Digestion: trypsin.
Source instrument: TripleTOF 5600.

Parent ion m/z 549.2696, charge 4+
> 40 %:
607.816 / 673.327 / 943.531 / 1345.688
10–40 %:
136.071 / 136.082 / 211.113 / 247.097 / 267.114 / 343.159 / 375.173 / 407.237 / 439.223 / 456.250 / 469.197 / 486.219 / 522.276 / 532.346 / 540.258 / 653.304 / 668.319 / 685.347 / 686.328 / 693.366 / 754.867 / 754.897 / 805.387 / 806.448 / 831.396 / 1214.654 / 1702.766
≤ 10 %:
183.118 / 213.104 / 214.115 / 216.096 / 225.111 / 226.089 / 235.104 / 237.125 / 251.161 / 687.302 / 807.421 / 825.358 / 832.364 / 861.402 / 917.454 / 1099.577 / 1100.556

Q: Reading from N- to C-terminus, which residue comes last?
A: It is lysine (K).

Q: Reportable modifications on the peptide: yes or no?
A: Yep: carbamidomethylation on C15.

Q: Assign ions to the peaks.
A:
| m/z | ion |
|---|---|
| 693.366 | y6 |
| 806.448 | y7 |
| 1099.577 | y10 |
| 607.816 | y11++ |
| 673.327 | y12++ |
| 754.867 | y13++ |
| 805.387 | y14++ |
| 214.115 | b2 |
| 343.159 | b3 |
| 456.250 | b4 |
| 686.328 | b6 |
| 861.402 | y15-NH3++ |
| 917.454 | y16-H2O++ |
| 439.223 | b4-NH3 |
| 668.319 | b6-H2O |
| 831.396 | b7-H2O |
| 832.364 | b7-NH3 |
| 407.237 | internal-GVHL |
| 486.219 | internal-NEIE |

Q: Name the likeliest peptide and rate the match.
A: VNEIETYMDGVHLIC[Carbamidomethyl]TTAK
Probability correct: 99%
Runners-up: nothing close

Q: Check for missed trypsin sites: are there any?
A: The peptide contains none.